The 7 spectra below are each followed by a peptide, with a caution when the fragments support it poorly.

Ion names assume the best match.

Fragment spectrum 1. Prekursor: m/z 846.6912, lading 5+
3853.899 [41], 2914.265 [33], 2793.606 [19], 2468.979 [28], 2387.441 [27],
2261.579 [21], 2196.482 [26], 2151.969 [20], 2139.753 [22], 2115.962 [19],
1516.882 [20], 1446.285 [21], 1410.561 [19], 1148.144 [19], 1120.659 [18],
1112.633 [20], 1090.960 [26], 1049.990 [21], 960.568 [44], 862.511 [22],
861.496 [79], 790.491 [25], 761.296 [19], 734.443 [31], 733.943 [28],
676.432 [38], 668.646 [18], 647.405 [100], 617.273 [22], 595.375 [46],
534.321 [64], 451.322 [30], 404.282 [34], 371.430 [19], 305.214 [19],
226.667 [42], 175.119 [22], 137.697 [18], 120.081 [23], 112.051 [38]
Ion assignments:
y_1 +K(tmtpro)	451.322
y_3 +GS	595.375
y_8^2	676.432
y_9^2 +D	733.943
y_10^2 +I	790.491
b_3 +(tmtpro)-TGA	534.321
b_4 +I	647.405
b_6 +VD	861.496
b_7 +V	960.568
b_19^2	1112.633
b_20^2 +A	1148.144
cleaved tag	305.214
y_9^2 iso1	734.443
Proposed peptide: (tmtpro)-TGAIVDVPVGEELLGRVVDALGNAIDGK(tmtpro)GPIGSK(tmtpro)
Reliability: 0.90
Backbone bonds with an ion: 11 of 33
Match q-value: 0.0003
Protein: ATP synthase F(1) complex subunit alpha, mitochondrial (ATP5F1A, P25705)
Taxon: Homo sapiens
Order not shown by the fragments: T1-A3, V5-D6, P8-D19, L21-A24, G27-I31, G32-S33

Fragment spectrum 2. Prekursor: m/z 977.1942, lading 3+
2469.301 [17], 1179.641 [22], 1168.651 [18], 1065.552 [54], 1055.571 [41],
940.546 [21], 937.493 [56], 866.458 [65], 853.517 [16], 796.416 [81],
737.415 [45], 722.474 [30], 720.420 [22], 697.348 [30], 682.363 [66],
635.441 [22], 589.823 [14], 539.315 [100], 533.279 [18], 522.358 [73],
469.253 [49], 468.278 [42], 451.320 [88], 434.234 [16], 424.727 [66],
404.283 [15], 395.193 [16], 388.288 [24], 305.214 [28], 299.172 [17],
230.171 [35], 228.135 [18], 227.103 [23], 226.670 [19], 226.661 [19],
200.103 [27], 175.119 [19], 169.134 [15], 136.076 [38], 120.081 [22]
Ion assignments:
y_1 +K(tmtpro)	451.320
y_2 +A	522.358
y_3 +L	635.441
y_4 +S	722.474
y_5 +M	853.517
y_6 +S	940.546
y_7 +D	1055.571
y_8 +I	1168.651
b_1 +(tmtpro)-Y	468.278
b_2 +A	539.315
b_4 +PT	737.415
b_5 +E	866.458
b_6 +A	937.493
b_7 +Q	1065.552
int(AQ)	200.103
int(LN)	228.135
int(LNA)	299.172
Imm-Y	136.076
cleaved tag	305.214
Proposed peptide: (tmtpro)-YAPTEAQLNAVDALIDSMSLAK(tmtpro)
Reliability: 0.99
Backbone bonds with an ion: 14 of 21
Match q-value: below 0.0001
Protein: X-ray repair cross-complementing protein 5 (XRCC5, P13010)
Taxon: Homo sapiens
Order not shown by the fragments: P3-T4, L8-L14

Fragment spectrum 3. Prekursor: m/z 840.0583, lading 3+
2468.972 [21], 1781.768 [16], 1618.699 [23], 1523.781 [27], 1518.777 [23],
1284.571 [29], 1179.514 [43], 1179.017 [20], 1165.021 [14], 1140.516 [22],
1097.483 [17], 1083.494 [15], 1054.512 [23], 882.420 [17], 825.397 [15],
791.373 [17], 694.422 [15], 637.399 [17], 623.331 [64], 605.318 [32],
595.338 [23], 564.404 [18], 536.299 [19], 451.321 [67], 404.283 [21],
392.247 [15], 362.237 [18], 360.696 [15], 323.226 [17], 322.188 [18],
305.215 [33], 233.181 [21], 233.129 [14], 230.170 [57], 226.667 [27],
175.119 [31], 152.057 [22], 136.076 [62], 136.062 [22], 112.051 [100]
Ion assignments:
y_2 +RF	322.188
b_1 +(tmtpro)-S	392.247
b_3 +SG	536.299
b_4 +S	623.331
b_9	1054.512
y_7-17	825.397
y_8-17	882.420
y_11-17	1083.494
y_12-17	1140.516
y_14-17	1284.571
y_18-17	1618.699
y_19-17	1781.768
b_4-18	605.318
a_4	595.338
Imm-Y	136.076
cleaved tag	305.215
Proposed peptide: (tmtpro)-SSGSPYGGGYGSGGGSGGYGSRRF
Reliability: 0.60

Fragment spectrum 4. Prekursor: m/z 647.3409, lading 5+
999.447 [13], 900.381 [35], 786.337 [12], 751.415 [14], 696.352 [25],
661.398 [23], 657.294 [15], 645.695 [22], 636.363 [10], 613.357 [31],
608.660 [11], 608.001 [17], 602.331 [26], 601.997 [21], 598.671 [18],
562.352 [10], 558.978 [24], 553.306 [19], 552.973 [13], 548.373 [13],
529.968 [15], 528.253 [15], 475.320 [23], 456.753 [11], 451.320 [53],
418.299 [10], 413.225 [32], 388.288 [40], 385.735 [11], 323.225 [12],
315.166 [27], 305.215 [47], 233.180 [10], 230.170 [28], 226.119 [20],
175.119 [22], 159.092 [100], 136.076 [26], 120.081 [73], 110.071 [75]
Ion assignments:
y_1 +R	175.119
y_3 +HT	413.225
y_4 +D	528.253
y_5 +E	657.294
y_6 +E	786.337
y_7 +N	900.381
y_8 +V	999.447
b_2 +(tmtpro)-GI	475.320
b_3 +W	661.398
b_5^2 +HN	456.753
b_8^3 +NEK(tmtpro)	529.968
b_9^3 +S	558.978
b_10^3 +F	608.001
b_11^3 +L	645.695
int(EK(tmtpro))	562.352
Imm-H	110.071
Imm-F	120.081
Imm-W	159.092
cleaved tag	305.215
Proposed peptide: (tmtpro)-GIWHNNEK(tmtpro)SFLIWVNEEDHTR
Reliability: 0.98
Backbone bonds with an ion: 14 of 20
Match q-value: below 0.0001
Protein: Creatine kinase U-type, mitochondrial (CKMT1A, P12532)
Taxon: Homo sapiens
Order not shown by the fragments: G1-I2, H4-N5, N6-K8, I12-W13, H19-T20

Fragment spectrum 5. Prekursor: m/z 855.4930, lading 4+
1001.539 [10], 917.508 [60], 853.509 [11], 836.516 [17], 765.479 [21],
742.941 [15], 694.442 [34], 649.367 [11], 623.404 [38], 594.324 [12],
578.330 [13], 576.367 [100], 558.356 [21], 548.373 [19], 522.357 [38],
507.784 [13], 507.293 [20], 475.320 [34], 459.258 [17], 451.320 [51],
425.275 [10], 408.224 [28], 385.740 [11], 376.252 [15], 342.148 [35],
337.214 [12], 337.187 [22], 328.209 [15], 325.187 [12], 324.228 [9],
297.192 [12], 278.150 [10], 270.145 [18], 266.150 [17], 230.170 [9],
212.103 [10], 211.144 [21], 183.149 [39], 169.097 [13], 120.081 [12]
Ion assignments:
y_1 +K(tmtpro)	451.320
y_2 +A	522.357
y_3 +T	623.404
y_4 +A	694.442
y_5 +A	765.479
y_6 +A	836.516
y_14^2	742.941
b_1 +(tmtpro)-A	376.252
b_2 +V	475.320
b_3 +T	576.367
b_6 +PPM(ox)	917.508
b_3-18	558.356
b_6-64	853.509
a_3	548.373
int(PA)	169.097
int(PL-28)	183.149
int(PL)	211.144
int(PGG)	212.103
int(PPA)	266.150
int(TPA)	270.145
int(PLL)	324.228
int(PGGL)	325.187
int(PPAA)	337.187
int(PPM(ox))	342.148
int(PPAAA)	408.224
int(PLLT)	425.275
int(PPAAAV)	507.293
Proposed peptide: (tmtpro)-AVTPPM(ox)PLLTPATPGGLPPAAAVAAAAATAK(tmtpro)
Reliability: 0.90
Backbone bonds with an ion: 11 of 30
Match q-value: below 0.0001
Protein: Poly(U)-binding-splicing factor PUF60 (PUF60, Q9UHX1)
Taxon: Homo sapiens
Order not shown by the fragments: P4-M6, P7-L17, P18-A25

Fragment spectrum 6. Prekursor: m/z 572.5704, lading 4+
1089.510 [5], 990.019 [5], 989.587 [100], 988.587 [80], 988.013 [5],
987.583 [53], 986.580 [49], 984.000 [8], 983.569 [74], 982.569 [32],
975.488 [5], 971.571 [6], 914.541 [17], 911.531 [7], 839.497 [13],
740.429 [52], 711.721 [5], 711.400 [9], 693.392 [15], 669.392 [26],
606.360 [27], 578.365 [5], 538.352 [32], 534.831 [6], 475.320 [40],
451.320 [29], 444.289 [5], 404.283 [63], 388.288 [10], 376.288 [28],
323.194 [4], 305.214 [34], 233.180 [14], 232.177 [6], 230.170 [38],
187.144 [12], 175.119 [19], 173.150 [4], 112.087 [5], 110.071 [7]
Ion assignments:
y_1 +R	175.119
y_5^2	323.194
b_4^2	534.831
y_9-17	1089.510
Imm-R-17	112.087
cleaved tag	305.214
Proposed peptide: (tmtpro)-TK(tmtpro)TEISEMNRNISR
Reliability: 0.60

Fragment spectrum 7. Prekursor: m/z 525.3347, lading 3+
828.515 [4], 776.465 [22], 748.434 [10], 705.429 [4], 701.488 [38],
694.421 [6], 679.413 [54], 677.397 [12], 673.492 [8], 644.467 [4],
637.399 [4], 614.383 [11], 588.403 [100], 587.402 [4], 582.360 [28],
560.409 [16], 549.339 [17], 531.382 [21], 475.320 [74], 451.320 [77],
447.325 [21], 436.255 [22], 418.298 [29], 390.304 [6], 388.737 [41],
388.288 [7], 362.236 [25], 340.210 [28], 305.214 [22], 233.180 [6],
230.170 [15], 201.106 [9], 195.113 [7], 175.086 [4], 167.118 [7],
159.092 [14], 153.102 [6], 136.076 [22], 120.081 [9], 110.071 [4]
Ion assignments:
y_1 +K(tmtpro)	451.320
y_2 +M	582.360
y_3 +P	679.413
y_3^2	340.210
y_4 +P	776.465
y_4^2	388.737
b_1 +(tmtpro)-G	362.236
b_2 +L	475.320
b_3 +L	588.403
b_4 +L	701.488
a_2	447.325
a_3	560.409
a_4	673.492
int(PP-28)	167.118
int(PP)	195.113
cleaved tag	305.214
Proposed peptide: (tmtpro)-GLLLPPPMK(tmtpro)
Reliability: 0.99
Backbone bonds with an ion: 8 of 8
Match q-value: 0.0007
Protein: Eukaryotic translation initiation factor 5B (EIF5B, O60841)
Taxon: Homo sapiens
Order not shown by the fragments: none

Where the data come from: Sample source (organism): Homo sapiens. Proteins were digested with trypsin. Acquisition: HCD on Orbitrap Exploris 480.